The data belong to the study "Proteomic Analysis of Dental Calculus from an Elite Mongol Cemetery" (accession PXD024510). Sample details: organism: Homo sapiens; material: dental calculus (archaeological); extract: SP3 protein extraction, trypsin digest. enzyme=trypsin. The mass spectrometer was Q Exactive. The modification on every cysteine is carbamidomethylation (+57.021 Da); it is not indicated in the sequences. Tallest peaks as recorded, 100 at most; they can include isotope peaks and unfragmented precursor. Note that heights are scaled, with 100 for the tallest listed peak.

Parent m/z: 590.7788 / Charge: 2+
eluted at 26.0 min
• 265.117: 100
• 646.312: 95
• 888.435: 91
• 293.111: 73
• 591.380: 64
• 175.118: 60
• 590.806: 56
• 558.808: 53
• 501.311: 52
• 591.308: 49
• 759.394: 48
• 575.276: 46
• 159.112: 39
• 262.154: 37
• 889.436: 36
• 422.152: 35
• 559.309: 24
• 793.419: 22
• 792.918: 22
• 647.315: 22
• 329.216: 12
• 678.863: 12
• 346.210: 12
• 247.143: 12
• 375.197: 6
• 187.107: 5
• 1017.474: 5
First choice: YEELAAEAER (99%)
PTMs: none
Elemental formula: C50H77N13O20
Theoretical neutral mass: 1179.5408 Da
Precursor mass error: +1.9 ppm
Intensity explained: 57%
Bonds covered: 7 of 9
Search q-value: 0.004
Precursor neutral mass: 1179.543 Da
Residues whose order the peaks leave open: A6-E7, A8-E9
Fragment matches: 175.118 = y1, 265.117 = a2, 293.111 = b2, 375.197 = y3, 422.152 = b3, 575.276 = y5, 646.312 = y6, 647.315 = y6 13C, 759.394 = y7, 888.435 = y8, 889.436 = y8 13C, 1017.474 = y9